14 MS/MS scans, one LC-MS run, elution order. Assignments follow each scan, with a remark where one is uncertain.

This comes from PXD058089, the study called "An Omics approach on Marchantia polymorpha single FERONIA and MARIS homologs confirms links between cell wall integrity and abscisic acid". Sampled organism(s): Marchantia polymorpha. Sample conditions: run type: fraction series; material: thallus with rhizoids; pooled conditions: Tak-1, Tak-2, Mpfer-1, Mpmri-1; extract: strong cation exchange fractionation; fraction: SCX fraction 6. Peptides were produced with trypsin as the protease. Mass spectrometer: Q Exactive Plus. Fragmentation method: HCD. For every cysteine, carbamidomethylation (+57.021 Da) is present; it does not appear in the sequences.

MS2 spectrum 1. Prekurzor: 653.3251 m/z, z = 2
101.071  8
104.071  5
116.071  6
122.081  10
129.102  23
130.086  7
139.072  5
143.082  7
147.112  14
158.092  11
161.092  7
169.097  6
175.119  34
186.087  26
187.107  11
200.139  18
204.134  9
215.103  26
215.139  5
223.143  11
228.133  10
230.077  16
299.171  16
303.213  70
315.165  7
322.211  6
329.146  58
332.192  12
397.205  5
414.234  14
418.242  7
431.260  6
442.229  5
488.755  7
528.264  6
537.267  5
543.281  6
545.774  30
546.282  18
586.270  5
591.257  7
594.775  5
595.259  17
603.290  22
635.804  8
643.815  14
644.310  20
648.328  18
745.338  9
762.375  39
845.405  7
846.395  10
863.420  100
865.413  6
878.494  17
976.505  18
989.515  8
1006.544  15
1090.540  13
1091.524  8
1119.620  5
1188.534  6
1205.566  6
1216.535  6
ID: VDNLTNTEDKR isolated at M+1 (confidence 99%)
Fragment matches:
m/z 158.092: y1-NH3
m/z 175.119: y1
m/z 187.107: a2
m/z 200.139: int(NL-CO)
m/z 215.103: b2
m/z 215.139: int(LT)
m/z 228.133: int(NL)
m/z 230.077: int(DN)
m/z 303.213: y2
m/z 329.146: b3
m/z 414.234: a4
m/z 418.242: y3
m/z 442.229: b4
m/z 488.755: y8²⁺
m/z 537.267: y9-NH3²⁺
m/z 543.281: b5
m/z 545.774: y9²⁺
m/z 594.775: y10-NH3²⁺
m/z 603.290: y10²⁺
m/z 643.815: p-H2O²⁺
m/z 644.310: p-NH3²⁺
m/z 648.328: y5
m/z 745.338: y6-NH3
m/z 762.375: y6
m/z 845.405: y7-H2O
m/z 846.395: y7-NH3
m/z 863.420: y7
m/z 976.505: y8
m/z 1090.540: y9
m/z 1188.534: y10-NH3
m/z 1205.566: y10

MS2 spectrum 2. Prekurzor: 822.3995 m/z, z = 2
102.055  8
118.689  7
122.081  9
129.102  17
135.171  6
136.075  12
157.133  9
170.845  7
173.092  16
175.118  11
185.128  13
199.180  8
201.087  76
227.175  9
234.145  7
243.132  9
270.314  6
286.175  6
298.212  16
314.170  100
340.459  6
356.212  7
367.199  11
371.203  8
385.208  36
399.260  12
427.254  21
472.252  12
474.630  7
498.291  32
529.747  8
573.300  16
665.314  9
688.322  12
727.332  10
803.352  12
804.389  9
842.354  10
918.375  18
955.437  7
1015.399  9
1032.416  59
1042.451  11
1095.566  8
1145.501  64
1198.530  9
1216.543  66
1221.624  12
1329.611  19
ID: AELLAINDDDTTHSK isolated at M+1 (confidence 99%)
Fragment matches:
m/z 102.055: Imm-E
m/z 129.102: y1-H2O
m/z 157.133: int(LA-CO)
m/z 173.092: a2
m/z 185.128: int(LA)
m/z 199.180: int(LL-CO)
m/z 201.087: b2
m/z 227.175: int(LL)
m/z 234.145: y2
m/z 243.132: int(EL)
m/z 286.175: a3
m/z 298.212: int(LLA)
m/z 314.170: b3
m/z 371.203: y3
m/z 399.260: a4
m/z 427.254: b4
m/z 472.252: y4
m/z 498.291: b5
m/z 573.300: y5
m/z 665.314: y12²⁺
m/z 688.322: y6
m/z 803.352: y7
m/z 918.375: y8
m/z 1015.399: y9-NH3
m/z 1032.416: y9
m/z 1145.501: y10
m/z 1198.530: y11-H2O
m/z 1216.543: y11
m/z 1329.611: y12

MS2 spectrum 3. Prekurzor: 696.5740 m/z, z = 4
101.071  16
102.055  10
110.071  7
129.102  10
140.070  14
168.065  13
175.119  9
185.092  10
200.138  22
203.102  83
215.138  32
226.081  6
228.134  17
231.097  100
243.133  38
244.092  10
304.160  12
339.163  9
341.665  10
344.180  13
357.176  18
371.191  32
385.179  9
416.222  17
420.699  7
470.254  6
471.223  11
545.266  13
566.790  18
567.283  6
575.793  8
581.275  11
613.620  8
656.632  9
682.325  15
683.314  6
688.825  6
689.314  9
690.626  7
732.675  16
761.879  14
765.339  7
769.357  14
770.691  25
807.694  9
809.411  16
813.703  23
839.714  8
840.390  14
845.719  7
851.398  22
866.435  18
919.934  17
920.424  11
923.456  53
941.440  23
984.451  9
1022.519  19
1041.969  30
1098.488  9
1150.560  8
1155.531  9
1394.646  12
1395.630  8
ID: TELENLDESNDKPNEITASHEGSPR isolated at M+1 (confidence 98%)
Fragment matches:
m/z 102.055: Imm-E
m/z 110.071: Imm-H
m/z 175.119: y1
m/z 185.092: int(SP)
m/z 200.138: int(NL-CO)
m/z 203.102: a2
m/z 215.138: int(IT)
m/z 226.081: int(EN-H2O)
m/z 228.134: int(NL)
m/z 231.097: b2
m/z 243.133: int(EL)
m/z 244.092: int(EN)
m/z 339.163: int(LEN-H2O)
m/z 341.665: y6²⁺
m/z 344.180: b3
m/z 357.176: int(LEN)
m/z 385.179: y7²⁺
m/z 416.222: y4
m/z 420.699: y8²⁺
m/z 471.223: y9²⁺
m/z 545.266: y5
m/z 613.620: y17³⁺
m/z 656.632: y18³⁺
m/z 682.325: y6
m/z 683.314: b6-NH3
m/z 688.825: y13-H2O²⁺
m/z 689.314: y13-NH3²⁺
m/z 732.675: y20³⁺
m/z 761.879: y14²⁺
m/z 769.357: y7
m/z 770.691: y21³⁺
m/z 813.703: y22³⁺
m/z 840.390: y8
m/z 851.398: y23³⁺
m/z 919.934: y17²⁺
m/z 941.440: y9
m/z 984.451: y18²⁺
m/z 1041.969: y19²⁺
m/z 1155.531: y21²⁺
m/z 1394.646: y13

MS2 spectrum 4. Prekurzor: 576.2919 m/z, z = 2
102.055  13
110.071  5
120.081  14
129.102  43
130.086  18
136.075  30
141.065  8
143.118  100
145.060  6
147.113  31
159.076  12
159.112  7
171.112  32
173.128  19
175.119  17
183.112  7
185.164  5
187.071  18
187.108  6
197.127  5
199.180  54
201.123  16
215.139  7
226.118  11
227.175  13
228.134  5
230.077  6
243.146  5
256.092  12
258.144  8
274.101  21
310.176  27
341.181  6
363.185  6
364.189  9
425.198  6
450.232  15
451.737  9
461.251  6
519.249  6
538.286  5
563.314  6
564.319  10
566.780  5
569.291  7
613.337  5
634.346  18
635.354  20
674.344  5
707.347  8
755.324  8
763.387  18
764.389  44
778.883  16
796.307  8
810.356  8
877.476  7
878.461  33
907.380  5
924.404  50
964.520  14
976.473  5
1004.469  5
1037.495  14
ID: GESLEALTSSR isolated at M+2 (confidence 90%)
Fragment matches:
m/z 102.055: Imm-E
m/z 159.076: a2
m/z 175.119: y1
m/z 187.071: b2
m/z 256.092: b3-H2O
m/z 274.101: b3
m/z 450.232: y4
m/z 563.314: y5
m/z 564.319: y5 iso1
m/z 566.780: p-NH3²⁺
m/z 634.346: y6
m/z 635.354: y6 iso1
m/z 763.387: y7
m/z 764.389: y7 iso1

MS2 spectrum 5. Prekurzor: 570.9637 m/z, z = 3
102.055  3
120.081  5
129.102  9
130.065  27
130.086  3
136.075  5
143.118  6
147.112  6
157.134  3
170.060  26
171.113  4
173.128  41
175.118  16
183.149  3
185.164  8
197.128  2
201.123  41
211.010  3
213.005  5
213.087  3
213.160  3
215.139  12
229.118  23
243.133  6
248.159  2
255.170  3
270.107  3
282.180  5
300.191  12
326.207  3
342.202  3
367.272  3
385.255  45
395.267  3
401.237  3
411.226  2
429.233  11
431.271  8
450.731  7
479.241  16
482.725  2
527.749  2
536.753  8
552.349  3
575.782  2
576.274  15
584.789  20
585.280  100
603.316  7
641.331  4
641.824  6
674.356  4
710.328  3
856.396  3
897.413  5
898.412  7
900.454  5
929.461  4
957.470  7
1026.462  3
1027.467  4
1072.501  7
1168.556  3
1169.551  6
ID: SLVEIPN(+0.98)GPEAGDQKR (confidence 90%)
Fragment matches:
m/z 102.055: Imm-E
m/z 173.128: a2
m/z 175.118: y1
m/z 185.164: int(LV-CO)
m/z 201.123: b2
m/z 213.087: int(PN(+0.98))
m/z 213.160: int(LV)
m/z 215.139: int(EI-CO)
m/z 229.118: int(VE)
m/z 243.133: int(EI)
m/z 270.107: int(PN(+0.98)G)
m/z 282.180: b3-H2O
m/z 300.191: b3
m/z 342.202: int(LVE)
m/z 401.237: a4
m/z 411.226: b4-H2O
m/z 429.233: b4
m/z 431.271: y3
m/z 450.731: y8²⁺
m/z 479.241: y9²⁺
m/z 527.749: y10-H2O²⁺
m/z 536.753: y10²⁺
m/z 576.274: y11-H2O²⁺
m/z 585.280: y11²⁺
m/z 603.316: y5
m/z 641.824: y12²⁺
m/z 674.356: y6
m/z 900.454: y8
m/z 957.470: y9
m/z 1072.501: y10
m/z 1169.551: y11

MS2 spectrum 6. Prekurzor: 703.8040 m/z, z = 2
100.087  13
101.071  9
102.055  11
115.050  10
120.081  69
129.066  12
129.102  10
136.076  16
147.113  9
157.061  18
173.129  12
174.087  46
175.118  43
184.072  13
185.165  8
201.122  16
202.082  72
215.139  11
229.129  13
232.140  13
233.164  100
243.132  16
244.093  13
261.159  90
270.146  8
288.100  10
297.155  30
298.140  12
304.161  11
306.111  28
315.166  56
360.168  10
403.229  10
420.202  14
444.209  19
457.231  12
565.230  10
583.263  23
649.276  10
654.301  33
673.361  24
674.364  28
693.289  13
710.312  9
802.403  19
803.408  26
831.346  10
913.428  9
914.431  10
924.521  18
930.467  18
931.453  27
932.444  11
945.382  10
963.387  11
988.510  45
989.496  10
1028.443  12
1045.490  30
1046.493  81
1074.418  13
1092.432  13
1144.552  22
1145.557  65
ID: unknown

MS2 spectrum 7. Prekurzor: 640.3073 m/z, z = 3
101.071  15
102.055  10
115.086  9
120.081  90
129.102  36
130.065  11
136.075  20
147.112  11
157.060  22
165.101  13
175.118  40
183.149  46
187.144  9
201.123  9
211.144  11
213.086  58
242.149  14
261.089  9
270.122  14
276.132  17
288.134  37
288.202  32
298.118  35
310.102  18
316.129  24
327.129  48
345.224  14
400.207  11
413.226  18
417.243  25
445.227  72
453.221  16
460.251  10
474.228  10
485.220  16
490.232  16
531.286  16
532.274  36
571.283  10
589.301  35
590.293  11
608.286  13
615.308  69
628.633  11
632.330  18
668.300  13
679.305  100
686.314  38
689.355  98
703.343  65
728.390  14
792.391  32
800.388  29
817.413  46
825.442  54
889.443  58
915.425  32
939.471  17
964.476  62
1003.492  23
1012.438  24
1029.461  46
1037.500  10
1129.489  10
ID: KTMEVNPDNPIM(+15.99)DELR isolated at M+1 (confidence 99%)
Fragment matches:
m/z 102.055: Imm-E
m/z 175.118: y1
m/z 288.202: y2
m/z 327.129: int(NPD)
m/z 413.226: y7-CH4SO²⁺
m/z 417.243: y3
m/z 445.227: y7²⁺
m/z 490.232: b4
m/z 532.274: y4
m/z 571.283: b5-H2O
m/z 589.301: b5
m/z 608.286: y10²⁺
m/z 615.308: y5-CH4SO
m/z 679.305: y5
m/z 686.314: b6-NH3
m/z 703.343: b6
m/z 728.390: y6-CH4SO
m/z 792.391: y6
m/z 800.388: b7
m/z 825.442: y7-CH4SO
m/z 889.443: y7
m/z 915.425: b8
m/z 1003.492: y8
m/z 1012.438: b9-NH3
m/z 1029.461: b9

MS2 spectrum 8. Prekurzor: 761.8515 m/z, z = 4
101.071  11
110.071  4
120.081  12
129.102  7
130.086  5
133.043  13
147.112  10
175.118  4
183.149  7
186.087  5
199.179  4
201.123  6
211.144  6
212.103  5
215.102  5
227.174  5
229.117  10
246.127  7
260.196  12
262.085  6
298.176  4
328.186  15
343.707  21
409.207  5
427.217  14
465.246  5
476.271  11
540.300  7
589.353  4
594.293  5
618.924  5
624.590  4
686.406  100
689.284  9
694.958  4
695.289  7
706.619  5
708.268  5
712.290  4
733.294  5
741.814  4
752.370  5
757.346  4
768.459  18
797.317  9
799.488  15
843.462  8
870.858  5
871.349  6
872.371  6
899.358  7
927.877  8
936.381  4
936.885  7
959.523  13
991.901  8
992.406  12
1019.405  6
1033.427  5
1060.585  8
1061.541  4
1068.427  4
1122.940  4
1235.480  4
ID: VEVHEYDM(+15.99)TDKDDFGGQTCIPLSEIK isolated at M+2 (confidence 99%)
Fragment matches:
m/z 101.071: Imm-Q
m/z 110.071: Imm-H
m/z 120.081: Imm-F
m/z 129.102: y1-H2O
m/z 130.086: y1-NH3
m/z 133.043: Imm-C(cam)
m/z 147.112: y1
m/z 183.149: int(IP-CO)
m/z 186.087: int(GQ)
m/z 201.123: a2
m/z 211.144: int(IP)
m/z 229.117: b2
m/z 260.196: y2
m/z 262.085: int(TC)
m/z 298.176: int(PLS)
m/z 328.186: b3
m/z 343.707: y6²⁺
m/z 427.217: int(PLSE)
m/z 465.246: b4
m/z 476.271: y4
m/z 540.300: int(PLSEI)
m/z 589.353: y5
m/z 594.293: b5
m/z 618.924: b16³⁺
m/z 686.406: y6
m/z 695.289: b18³⁺
m/z 757.346: b6
m/z 797.317: b13²⁺
m/z 799.488: y7
m/z 870.858: b14²⁺
m/z 872.371: b7
m/z 899.358: b15²⁺
m/z 927.877: b16²⁺
m/z 959.523: y8
m/z 991.901: b17²⁺
m/z 992.406: b17²⁺ iso1
m/z 1019.405: b8
m/z 1033.427: b18-H2O²⁺
m/z 1060.585: y9
m/z 1235.480: b10

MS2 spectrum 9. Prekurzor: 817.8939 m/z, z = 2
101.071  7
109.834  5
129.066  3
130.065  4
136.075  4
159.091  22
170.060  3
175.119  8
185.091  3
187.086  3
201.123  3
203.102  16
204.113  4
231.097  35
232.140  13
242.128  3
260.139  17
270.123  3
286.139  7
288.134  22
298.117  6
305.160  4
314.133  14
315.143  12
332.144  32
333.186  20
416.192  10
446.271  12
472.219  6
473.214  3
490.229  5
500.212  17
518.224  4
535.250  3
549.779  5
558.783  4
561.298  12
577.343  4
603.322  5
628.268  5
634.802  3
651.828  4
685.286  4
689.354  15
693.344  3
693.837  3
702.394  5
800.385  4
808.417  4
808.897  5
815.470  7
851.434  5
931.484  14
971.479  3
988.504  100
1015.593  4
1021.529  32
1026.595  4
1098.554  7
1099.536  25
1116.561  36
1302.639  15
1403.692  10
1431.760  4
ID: TETWQGIEQDITGR isolated at M+1 (confidence 99%)
Fragment matches:
m/z 101.071: Imm-Q
m/z 159.091: Imm-W
m/z 175.119: y1
m/z 203.102: a2
m/z 231.097: b2
m/z 232.140: y2
m/z 260.139: int(TW-CO)
m/z 270.123: int(TW-H2O)
m/z 288.134: int(TW)
m/z 314.133: b3-H2O
m/z 315.143: int(WQ)
m/z 332.144: b3
m/z 333.186: y3
m/z 416.192: int(TWQ)
m/z 446.271: y4
m/z 473.214: int(TWQG)
m/z 490.229: a4
m/z 500.212: b4-H2O
m/z 518.224: b4
m/z 549.779: y10-H2O²⁺
m/z 558.783: y10²⁺
m/z 561.298: y5
m/z 628.268: b5-H2O
m/z 651.828: y11²⁺
m/z 685.286: b6-H2O
m/z 689.354: y6
m/z 693.344: y12-H2O²⁺
m/z 693.837: y12-NH3²⁺
m/z 800.385: y7-H2O
m/z 931.484: y8
m/z 971.479: y9-NH3
m/z 988.504: y9
m/z 1098.554: y10-H2O
m/z 1099.536: y10-NH3
m/z 1116.561: y10
m/z 1302.639: y11
m/z 1403.692: y12

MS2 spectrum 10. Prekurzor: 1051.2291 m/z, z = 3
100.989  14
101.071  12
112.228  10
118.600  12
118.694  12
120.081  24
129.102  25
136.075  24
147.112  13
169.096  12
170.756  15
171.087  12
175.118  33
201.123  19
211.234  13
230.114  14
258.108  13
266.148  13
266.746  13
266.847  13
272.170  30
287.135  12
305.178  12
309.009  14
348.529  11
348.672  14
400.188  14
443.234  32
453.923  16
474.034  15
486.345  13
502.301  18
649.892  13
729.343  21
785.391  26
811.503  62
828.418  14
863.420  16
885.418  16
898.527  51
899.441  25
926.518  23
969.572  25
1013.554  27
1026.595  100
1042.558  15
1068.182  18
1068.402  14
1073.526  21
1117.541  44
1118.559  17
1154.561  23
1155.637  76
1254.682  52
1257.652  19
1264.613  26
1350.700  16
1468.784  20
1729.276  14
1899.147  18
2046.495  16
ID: LKDTIQNINATQGGDLDVVEGASPLDLVVR isolated at M+1 (confidence 90%)
Fragment matches:
m/z 101.071: Imm-Q
m/z 175.118: y1
m/z 258.108: int(EGA)
m/z 287.135: int(NAT)
m/z 486.345: y4
m/z 785.391: b15²⁺
m/z 811.503: y7
m/z 898.527: y8
m/z 899.441: b17²⁺
m/z 926.518: b8
m/z 969.572: y9
m/z 1026.595: y10
m/z 1118.559: b22-NH3²⁺
m/z 1155.637: y11
m/z 1254.682: y12
m/z 1468.784: y14

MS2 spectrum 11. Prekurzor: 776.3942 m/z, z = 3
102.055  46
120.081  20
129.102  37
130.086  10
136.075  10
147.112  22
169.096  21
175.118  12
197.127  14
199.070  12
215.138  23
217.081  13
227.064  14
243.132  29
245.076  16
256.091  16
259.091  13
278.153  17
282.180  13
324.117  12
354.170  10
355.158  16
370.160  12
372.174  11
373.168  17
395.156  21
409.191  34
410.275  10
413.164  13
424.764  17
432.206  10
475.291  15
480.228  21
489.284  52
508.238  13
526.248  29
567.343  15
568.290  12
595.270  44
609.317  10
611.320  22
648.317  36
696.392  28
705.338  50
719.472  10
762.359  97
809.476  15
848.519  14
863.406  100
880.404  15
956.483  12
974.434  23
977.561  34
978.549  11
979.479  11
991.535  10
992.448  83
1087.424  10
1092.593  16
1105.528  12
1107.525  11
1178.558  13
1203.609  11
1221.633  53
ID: EDPALKPVLEEIETGGPAAMMK isolated at M+1 (confidence 99%)
Fragment matches:
m/z 102.055: a1
m/z 129.102: y1-H2O
m/z 130.086: y1-NH3
m/z 147.112: y1
m/z 169.096: int(PA)
m/z 197.127: int(PV)
m/z 215.138: int(LE-CO)
m/z 217.081: a2
m/z 227.064: b2-H2O
m/z 243.132: int(LE)
m/z 245.076: b2
m/z 259.091: int(EE)
m/z 278.153: y2
m/z 282.180: int(PAL)
m/z 324.117: b3-H2O
m/z 372.174: int(LEE)
m/z 373.168: y8-NH3²⁺
m/z 395.156: b4-H2O
m/z 409.191: y3
m/z 410.275: int(PALK)
m/z 413.164: b4
m/z 432.206: y9²⁺
m/z 480.228: y4
m/z 508.238: b5-H2O
m/z 526.248: b5
m/z 611.320: b11²⁺
m/z 648.317: y6
m/z 705.338: y7
m/z 762.359: y8
m/z 863.406: y9
m/z 974.434: y10-H2O
m/z 992.448: y10
m/z 1092.593: b10
m/z 1105.528: y11
m/z 1203.609: b11-H2O
m/z 1221.633: b11

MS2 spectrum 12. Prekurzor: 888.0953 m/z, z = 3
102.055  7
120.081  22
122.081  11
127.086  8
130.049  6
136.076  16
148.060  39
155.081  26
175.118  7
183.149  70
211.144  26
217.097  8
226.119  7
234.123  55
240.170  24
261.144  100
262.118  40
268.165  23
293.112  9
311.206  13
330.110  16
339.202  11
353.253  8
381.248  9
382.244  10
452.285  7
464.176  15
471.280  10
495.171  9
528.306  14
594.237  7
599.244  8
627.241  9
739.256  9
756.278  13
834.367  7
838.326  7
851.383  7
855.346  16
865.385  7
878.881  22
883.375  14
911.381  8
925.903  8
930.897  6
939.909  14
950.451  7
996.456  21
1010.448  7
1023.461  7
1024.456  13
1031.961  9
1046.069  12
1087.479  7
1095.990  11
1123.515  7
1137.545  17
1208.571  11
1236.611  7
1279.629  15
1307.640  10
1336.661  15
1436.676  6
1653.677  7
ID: NFSDYEVGGDSNLTHEILAAGPIIE isolated at M+1 (confidence 99%)
Fragment matches:
m/z 102.055: Imm-E
m/z 120.081: Imm-F
m/z 127.086: int(GP-CO)
m/z 130.049: y1-H2O
m/z 136.076: Imm-Y
m/z 148.060: y1
m/z 155.081: int(GP)
m/z 183.149: int(PI-CO)
m/z 211.144: int(PI)
m/z 226.119: int(AGP)
m/z 234.123: a2
m/z 261.144: y2
m/z 262.118: b2
m/z 268.165: int(GPI)
m/z 293.112: int(YE)
m/z 339.202: int(AGPI)
m/z 381.248: int(GPII)
m/z 464.176: b4
m/z 471.280: y4
m/z 495.171: int(SDYE)
m/z 528.306: y5
m/z 599.244: a5
m/z 627.241: b5
m/z 739.256: b6-NH3
m/z 756.278: b6
m/z 838.326: b7-NH3
m/z 855.346: b7
m/z 883.375: b16²⁺
m/z 930.897: b17-H2O²⁺
m/z 939.909: b17²⁺
m/z 996.456: b18²⁺
m/z 1023.461: b19-NH3²⁺
m/z 1031.961: b19²⁺
m/z 1087.479: b21-NH3²⁺
m/z 1095.990: b21²⁺

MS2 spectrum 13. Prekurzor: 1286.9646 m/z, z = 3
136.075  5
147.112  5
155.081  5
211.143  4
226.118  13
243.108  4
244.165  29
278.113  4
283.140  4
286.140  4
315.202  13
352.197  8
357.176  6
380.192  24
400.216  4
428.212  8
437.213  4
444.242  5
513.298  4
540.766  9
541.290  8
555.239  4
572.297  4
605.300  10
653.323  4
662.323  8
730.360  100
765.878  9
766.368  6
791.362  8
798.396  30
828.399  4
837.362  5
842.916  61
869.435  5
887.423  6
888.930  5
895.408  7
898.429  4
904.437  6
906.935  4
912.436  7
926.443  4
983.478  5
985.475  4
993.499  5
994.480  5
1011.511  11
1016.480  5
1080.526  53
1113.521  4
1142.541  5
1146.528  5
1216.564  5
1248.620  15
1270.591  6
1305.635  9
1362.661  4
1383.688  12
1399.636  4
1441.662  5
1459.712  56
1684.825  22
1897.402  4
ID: DGIAALNQEVMQLGQSLYNQPGAPGGPAPGGAPEGAEAPK isolated at M+1 (confidence 95%)
Fragment matches:
m/z 136.075: Imm-Y
m/z 147.112: y1
m/z 155.081: int(PG)
m/z 226.118: int(QP)
m/z 243.108: int(NQ)
m/z 244.165: y2
m/z 278.113: int(YN)
m/z 283.140: int(QPG)
m/z 286.140: b3
m/z 315.202: y3
m/z 357.176: b4
m/z 380.192: int(PGAPG)
m/z 400.216: a5
m/z 428.212: b5
m/z 437.213: int(PGAPGG)
m/z 444.242: y4
m/z 513.298: a6
m/z 540.766: y12²⁺
m/z 541.290: b6
m/z 555.239: int(PEGAEA)
m/z 572.297: y6
m/z 653.323: y15²⁺
m/z 730.360: y17²⁺
m/z 765.878: y18²⁺
m/z 766.368: b8-NH3
m/z 798.396: y8
m/z 842.916: y20²⁺
m/z 869.435: y9
m/z 895.408: b9-NH3
m/z 898.429: y21-NH3²⁺
m/z 906.935: y21²⁺
m/z 912.436: b9
m/z 983.478: y11
m/z 993.499: b10-H2O
m/z 994.480: b10-NH3
m/z 1011.511: b10
m/z 1080.526: y12
m/z 1142.541: b11
m/z 1248.620: y14
m/z 1270.591: b12
m/z 1305.635: y15
m/z 1362.661: y16
m/z 1383.688: b13
m/z 1459.712: y17
m/z 1684.825: y20

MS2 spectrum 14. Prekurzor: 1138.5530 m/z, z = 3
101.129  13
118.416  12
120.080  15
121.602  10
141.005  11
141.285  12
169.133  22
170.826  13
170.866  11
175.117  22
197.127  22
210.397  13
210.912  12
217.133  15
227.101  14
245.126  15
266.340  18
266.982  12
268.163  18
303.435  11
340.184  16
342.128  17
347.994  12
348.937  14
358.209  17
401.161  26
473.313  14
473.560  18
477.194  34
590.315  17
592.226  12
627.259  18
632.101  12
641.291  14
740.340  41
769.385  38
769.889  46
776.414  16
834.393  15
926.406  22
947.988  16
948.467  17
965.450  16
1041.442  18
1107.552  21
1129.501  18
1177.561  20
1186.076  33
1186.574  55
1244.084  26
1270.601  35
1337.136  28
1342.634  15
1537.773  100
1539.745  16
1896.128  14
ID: N(+0.98)GIDPEIWDPYTDPFIPVAYTTESVTEGKR isolated at M+2 (confidence 90%)
Fragment matches:
m/z 120.080: Imm-F
m/z 175.117: y1
m/z 268.163: int(PVA)
m/z 340.184: int(PEI)
m/z 342.128: int(DPE)
m/z 358.209: int(PFI)
m/z 401.161: b4
m/z 477.194: int(DPYT)
m/z 590.315: y5
m/z 627.259: b6
m/z 740.340: b7
m/z 769.385: y14²⁺
m/z 769.889: y14²⁺ iso1
m/z 776.414: y7
m/z 926.406: b8
m/z 947.988: y17²⁺
m/z 1041.442: b9
m/z 1107.552: y10
m/z 1177.561: y21-NH3²⁺
m/z 1186.076: y21²⁺
m/z 1186.574: y21²⁺ iso1
m/z 1270.601: y11
m/z 1537.773: y14